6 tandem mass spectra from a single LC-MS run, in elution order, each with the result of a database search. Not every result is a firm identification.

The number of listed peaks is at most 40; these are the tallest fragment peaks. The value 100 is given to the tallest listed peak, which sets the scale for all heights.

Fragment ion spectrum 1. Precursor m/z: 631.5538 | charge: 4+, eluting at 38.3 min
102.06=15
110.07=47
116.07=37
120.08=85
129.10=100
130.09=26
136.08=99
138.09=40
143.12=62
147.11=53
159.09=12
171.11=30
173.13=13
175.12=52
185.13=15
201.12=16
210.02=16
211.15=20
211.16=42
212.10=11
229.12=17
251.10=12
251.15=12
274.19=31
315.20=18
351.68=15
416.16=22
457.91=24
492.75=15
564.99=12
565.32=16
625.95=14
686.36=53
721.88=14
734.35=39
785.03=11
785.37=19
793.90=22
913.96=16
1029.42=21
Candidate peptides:
1) GLFTNEAGM(+15.99)GSAPNAAATAHVSHPAK - 60%
2) anything else - 40%
Measured neutral mass: 2522.186 Da
Marked peaks:
147.11 → y1
315.20 → y3
686.36 → y14²⁺
457.91 → y14³⁺
721.88 → y15²⁺
793.90 → y17²⁺
785.03 → y24³⁺
171.11 → b2
129.10 → y1-H2O
130.09 → y1-NH3
201.12 → y2-NH3
143.12 → a2
102.06 → E immonium
110.07 → H immonium
120.08 → F immonium
785.37 → y24³⁺ M+1

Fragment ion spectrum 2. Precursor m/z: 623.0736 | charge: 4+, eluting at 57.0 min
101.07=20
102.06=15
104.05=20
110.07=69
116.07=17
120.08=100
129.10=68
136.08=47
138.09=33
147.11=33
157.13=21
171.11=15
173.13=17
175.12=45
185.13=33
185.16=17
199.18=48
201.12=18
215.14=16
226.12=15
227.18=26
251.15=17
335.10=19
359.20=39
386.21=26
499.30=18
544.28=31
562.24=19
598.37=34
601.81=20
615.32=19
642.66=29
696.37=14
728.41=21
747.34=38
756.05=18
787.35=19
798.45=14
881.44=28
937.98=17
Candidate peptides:
1) MFEHILAQQDAQHLVIAGQPSR - 90%
Explained intensity: 39%; Measured neutral mass: 2488.265 Da
Marked peaks:
175.12 → y1
359.20 → y3
544.28 → y5
615.32 → y6
728.41 → y7
696.37 → y13²⁺
881.44 → b15²⁺
937.98 → b16²⁺
101.07 → Q immonium
102.06 → E immonium
104.05 → M immonium
110.07 → H immonium
120.08 → F immonium

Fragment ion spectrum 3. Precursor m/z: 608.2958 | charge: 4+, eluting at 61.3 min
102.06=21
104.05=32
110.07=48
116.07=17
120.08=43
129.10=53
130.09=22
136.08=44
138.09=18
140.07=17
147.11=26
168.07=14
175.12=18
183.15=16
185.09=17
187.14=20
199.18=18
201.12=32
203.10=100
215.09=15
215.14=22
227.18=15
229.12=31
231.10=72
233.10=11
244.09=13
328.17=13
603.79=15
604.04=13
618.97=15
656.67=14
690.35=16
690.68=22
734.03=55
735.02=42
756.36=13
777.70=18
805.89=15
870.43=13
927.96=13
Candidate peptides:
1) TEMTLLMVHAQDHLM(+15.99)NAMTVK - 60%
2) TEMTLLMVHAQDHLMNAM(+15.99)TVK - 30%
Positional isomers that this scan does not fully resolve.
Measured neutral mass: 2429.154 Da
Marked peaks under the best match:
147.11 → y1
756.36 → y13²⁺
805.89 → y14²⁺
927.96 → y16²⁺
618.97 → y16³⁺
656.67 → y17³⁺
690.35 → y18³⁺
734.03 → y19³⁺
231.10 → b2
129.10 → y1-H2O
130.09 → y1-NH3
203.10 → a2
603.79 → precursor-H2O⁴⁺
604.04 → precursor-NH3⁴⁺
187.14 → internal TL-CO
199.18 → internal LL-CO
201.12 → internal TV
215.09 → internal MT-H2O
215.14 → internal TL
227.18 → internal LL
233.10 → internal MT
244.09 → internal QD
102.06 → E immonium
104.05 → M immonium
110.07 → H immonium
690.68 → y18³⁺ M+1

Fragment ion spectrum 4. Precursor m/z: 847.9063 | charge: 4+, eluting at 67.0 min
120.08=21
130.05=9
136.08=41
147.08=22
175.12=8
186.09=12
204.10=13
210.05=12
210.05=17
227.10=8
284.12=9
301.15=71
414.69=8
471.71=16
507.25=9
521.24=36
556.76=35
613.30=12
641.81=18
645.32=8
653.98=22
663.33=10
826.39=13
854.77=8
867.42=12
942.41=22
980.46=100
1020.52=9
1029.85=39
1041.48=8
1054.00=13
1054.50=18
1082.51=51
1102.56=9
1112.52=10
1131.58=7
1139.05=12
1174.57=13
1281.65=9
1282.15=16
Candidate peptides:
1) NMHSTSVANVALGFPEGSVQMEHEGTGFVISR - 90%
Explained intensity: 60%; Measured neutral mass: 3387.596 Da
Marked peaks:
175.12 → y1
1102.56 → y10
867.42 → y16²⁺
980.46 → y18²⁺
653.98 → y18³⁺
1054.00 → y19²⁺
1082.51 → y20²⁺
1139.05 → y21²⁺
1174.57 → y22²⁺
414.69 → b8²⁺
942.41 → b9
471.71 → b9²⁺
1041.48 → b10
521.24 → b10²⁺
1112.52 → b11
556.76 → b11²⁺
613.30 → b12²⁺
641.81 → b13²⁺
186.09 → internal AN
227.10 → internal PE
284.12 → internal PEG
120.08 → F immonium
1054.50 → y19²⁺ M+1

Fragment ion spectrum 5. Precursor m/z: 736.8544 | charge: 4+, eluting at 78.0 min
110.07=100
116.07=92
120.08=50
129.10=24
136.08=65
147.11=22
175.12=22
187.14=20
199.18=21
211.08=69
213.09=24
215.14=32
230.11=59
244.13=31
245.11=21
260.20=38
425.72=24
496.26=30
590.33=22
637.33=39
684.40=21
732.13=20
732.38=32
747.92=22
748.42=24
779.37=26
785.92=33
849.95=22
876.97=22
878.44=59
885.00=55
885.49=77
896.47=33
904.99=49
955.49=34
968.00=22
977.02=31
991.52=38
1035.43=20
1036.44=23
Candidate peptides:
1) FMLHGGDYNPDQWLDRPDILADDIK - 60%
2) anything else - 40%
Measured neutral mass: 2943.388 Da
Marked peaks:
147.11 → y1
260.20 → y2
955.49 → y16²⁺
637.33 → y16³⁺
1035.43 → b9
129.10 → y1-H2O
110.07 → H immonium
120.08 → F immonium
136.08 → Y immonium
1036.44 → b9 M+1

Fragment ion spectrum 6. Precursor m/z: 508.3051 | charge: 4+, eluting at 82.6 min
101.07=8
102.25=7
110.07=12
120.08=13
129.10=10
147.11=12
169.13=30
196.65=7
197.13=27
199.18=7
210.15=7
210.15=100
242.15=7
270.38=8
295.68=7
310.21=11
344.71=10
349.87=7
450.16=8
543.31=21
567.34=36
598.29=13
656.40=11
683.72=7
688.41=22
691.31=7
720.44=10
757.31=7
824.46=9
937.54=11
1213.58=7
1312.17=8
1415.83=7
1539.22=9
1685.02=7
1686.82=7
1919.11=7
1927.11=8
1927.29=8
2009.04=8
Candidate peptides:
1) KVSDILQLPVLLLDQHAK - 75%
2) KVSDLLQLPVLLLDQHAK - 15%
The I/L forms fit the peaks equally well.
Measured neutral mass: 2029.191 Da
Marked peaks under the best match:
147.11 → y1
598.29 → y5
824.46 → y7
937.54 → y8
567.34 → y10²⁺
543.31 → b5
656.40 → b6
129.10 → y1-H2O
310.21 → internal LPV
101.07 → Q immonium
110.07 → H immonium

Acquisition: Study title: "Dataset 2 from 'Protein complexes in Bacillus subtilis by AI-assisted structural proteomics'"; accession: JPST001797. The sample originates from Bacillus subtilis subsp. subtilis str. 168. Whole-cell crosslinking mass spectrometry maps protein-protein interactions in Bacillus subtilis. Cells were crosslinked in suspension with the cleavable crosslinker DSSO, lysed, and this dataset covers the cell debris (insoluble) proteome, digested, enriched and fractionated by strong cation exchange and peptide size exclusion chromatography. Interactions were used to validate AlphaFold-Multimer structural models. The sample: strain: 168; material: cell debris (insoluble fraction); treatment: in-cell crosslinking with DSSO; fraction: SCX 10. Enzyme used for proteolysis: trypsin. Source instrument: Q Exactive HF.